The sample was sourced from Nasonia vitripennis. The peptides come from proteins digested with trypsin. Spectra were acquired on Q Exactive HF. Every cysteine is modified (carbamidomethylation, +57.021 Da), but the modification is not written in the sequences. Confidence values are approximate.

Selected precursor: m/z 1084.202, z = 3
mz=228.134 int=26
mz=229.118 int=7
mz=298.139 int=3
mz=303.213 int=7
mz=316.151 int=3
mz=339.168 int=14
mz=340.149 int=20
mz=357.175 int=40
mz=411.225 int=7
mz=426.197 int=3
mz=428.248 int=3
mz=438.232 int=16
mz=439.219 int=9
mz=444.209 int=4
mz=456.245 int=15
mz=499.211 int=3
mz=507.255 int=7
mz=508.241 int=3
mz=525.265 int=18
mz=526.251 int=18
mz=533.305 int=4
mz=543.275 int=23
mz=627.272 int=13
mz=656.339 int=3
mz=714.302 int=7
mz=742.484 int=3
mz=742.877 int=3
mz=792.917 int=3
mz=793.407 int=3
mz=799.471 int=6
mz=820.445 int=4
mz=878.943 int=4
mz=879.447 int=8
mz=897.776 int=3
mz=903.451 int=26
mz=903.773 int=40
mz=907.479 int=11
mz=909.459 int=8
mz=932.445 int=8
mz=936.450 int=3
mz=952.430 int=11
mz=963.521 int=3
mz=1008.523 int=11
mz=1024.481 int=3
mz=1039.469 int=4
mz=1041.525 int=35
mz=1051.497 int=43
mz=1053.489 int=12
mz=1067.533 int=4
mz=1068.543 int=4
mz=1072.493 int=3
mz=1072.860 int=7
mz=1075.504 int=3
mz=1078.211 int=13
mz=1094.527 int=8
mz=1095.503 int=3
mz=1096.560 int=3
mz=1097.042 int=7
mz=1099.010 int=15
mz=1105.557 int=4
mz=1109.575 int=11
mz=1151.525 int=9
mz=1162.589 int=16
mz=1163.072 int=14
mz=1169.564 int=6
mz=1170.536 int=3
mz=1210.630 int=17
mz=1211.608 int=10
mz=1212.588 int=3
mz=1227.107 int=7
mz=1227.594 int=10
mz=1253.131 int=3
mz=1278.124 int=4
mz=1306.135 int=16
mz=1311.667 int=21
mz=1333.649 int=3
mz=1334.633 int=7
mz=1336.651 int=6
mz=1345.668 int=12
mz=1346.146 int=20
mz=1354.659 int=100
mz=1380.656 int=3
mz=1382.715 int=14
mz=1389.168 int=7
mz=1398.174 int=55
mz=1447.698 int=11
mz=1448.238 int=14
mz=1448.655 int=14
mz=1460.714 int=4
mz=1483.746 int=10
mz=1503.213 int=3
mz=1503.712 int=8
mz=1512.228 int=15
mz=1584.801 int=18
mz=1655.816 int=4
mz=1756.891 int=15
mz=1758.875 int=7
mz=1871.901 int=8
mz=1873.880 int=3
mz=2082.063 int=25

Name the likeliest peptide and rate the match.
1. QVEVSPGTENQPIDTATTATTTTSSSITERK (prob. 0.99)

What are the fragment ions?
b2 at 228.13, int. VE at 229.12, int. EVS-H2O at 298.14, y2 at 303.21, int. EVS at 316.15, b3-H2O at 339.17, b3-NH3 at 340.15, b3 at 357.18, a4 at 428.25, b4-H2O at 438.23, b4-NH3 at 439.22, b4 at 456.25, int. PGTEN at 499.21, b5-H2O at 525.27, b5-NH3 at 526.25, y4 at 533.31, b5 at 543.28, int. PGTENQ at 627.27, y12 2+ at 656.34, y15 2+ at 792.92, y7 at 820.45, y17 2+ at 878.94, y17 2+ 13C at 879.45, y8 at 907.48, y18 2+ at 936.45, y9 at 1008.52, y20 2+ at 1041.53, parent-H2O 3+ at 1078.21, y21-H2O 2+ at 1096.56, y21-NH3 2+ at 1097.04, y21 2+ at 1105.56, y10 at 1109.58, b11-H2O at 1151.53, y22 2+ at 1162.59, y11 at 1210.63, y23 2+ at 1227.11, y25 2+ at 1306.14, y12 at 1311.67, y26-H2O 2+ at 1345.67, y26-NH3 2+ at 1346.15, y26 2+ at 1354.66, y13 at 1382.72, y27-H2O 2+ at 1389.17, y27 2+ at 1398.17, y28 2+ at 1447.70, y14 at 1483.75, y29-H2O 2+ at 1503.21, y29-NH3 2+ at 1503.71, y29 2+ at 1512.23, y15 at 1584.80, y16 at 1655.82, y17 at 1756.89, y18 at 1871.90, y20 at 2082.06

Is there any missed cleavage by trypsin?
Missed cleavages: 1; C-terminal to R30.

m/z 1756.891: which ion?
m/z 1756.891 = y17; the last 17 residues (TATTATTTTSSSITERK), charge 1+.

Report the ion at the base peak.
It is y26 2+ at m/z 1354.659: the last 26 residues (PGTENQPIDTATTATTTTSSSITERK), charge 2+.